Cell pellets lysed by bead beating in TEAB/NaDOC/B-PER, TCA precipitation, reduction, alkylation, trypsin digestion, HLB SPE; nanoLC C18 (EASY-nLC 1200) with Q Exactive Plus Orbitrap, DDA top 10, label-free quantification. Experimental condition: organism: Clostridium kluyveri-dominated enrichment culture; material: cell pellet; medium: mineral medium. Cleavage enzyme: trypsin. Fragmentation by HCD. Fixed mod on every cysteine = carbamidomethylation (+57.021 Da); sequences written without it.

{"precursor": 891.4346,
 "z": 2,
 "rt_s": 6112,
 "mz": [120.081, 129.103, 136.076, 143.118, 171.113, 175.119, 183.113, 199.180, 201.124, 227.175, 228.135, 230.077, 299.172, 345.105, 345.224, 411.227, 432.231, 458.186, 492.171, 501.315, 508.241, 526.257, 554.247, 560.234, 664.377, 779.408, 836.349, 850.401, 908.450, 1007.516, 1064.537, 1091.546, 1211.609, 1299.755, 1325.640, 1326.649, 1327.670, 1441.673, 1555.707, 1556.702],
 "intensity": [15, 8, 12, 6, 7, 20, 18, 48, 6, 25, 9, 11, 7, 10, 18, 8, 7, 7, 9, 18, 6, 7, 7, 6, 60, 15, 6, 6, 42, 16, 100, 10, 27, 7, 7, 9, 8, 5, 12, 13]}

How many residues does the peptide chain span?
It contains 16 residues.

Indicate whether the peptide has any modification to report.
None.

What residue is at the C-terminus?
R, arginine.

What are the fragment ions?
175.119 (y1 +R), 345.224 (y3 +GI), 501.315 (y5 +GV), 664.377 (y6 +Y), 779.408 (y7 +D), 908.450 (y8 +E), 1007.516 (y9 +V), 1064.537 (y10 +G), 1211.609 (y11 +F), 1325.640 (y12 +N), 1555.707 (y14 +DD), 227.175 (b2 +IL), 554.247 (b5-NH3), 199.180 (a2), 143.118 (int(GI-CO)), 171.113 (int(GI)), 230.077 (int(DN)), 345.105 (int(DDN)), 458.186 (int(LDDN)), 492.171 (int(DDNF)), 120.081 (Imm-F), 136.076 (Imm-Y), 1326.649 (y12 iso1), 1556.702 (y14 iso1)

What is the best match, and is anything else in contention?
ILDDNFGVEDYGVGIR (0.99)

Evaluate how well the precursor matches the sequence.
The theoretical value, m/z 891.4389, yields a relative error of -4.8 ppm.

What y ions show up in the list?
y1, y3, y5, y6, y7, y8, y9, y10, y11, y12 and y14.

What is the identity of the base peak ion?
m/z 1064.537 is due to y10, that is, the last 10 residues (GVEDYGVGIR), charge 1+.

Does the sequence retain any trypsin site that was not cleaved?
No missed sites.